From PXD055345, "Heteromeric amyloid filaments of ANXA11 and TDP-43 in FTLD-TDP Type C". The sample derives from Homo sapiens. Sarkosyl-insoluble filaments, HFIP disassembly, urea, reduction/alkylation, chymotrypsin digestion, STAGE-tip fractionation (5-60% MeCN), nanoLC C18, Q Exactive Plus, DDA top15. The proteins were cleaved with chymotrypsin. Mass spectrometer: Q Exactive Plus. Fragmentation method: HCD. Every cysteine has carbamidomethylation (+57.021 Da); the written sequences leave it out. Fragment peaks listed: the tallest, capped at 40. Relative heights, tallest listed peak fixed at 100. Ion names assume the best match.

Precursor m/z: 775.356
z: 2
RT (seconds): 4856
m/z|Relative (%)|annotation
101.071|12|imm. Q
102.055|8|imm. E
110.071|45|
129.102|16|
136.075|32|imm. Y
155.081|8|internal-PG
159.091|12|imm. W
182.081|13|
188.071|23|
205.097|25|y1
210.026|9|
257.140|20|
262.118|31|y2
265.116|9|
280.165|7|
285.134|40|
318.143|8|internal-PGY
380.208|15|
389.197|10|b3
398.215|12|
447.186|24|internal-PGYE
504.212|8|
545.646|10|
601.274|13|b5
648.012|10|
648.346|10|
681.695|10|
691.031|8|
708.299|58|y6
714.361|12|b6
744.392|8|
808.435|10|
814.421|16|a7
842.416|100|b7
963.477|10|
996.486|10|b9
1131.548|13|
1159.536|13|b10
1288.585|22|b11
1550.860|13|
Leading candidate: MTRPDLQPGYEGW
Confidence: confident
Modified residues: none | Explained intensity: 57% | Bond coverage: 8 of 12 | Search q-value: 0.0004 | Taxon: Homo sapiens | Observed mass: 1548.697 Da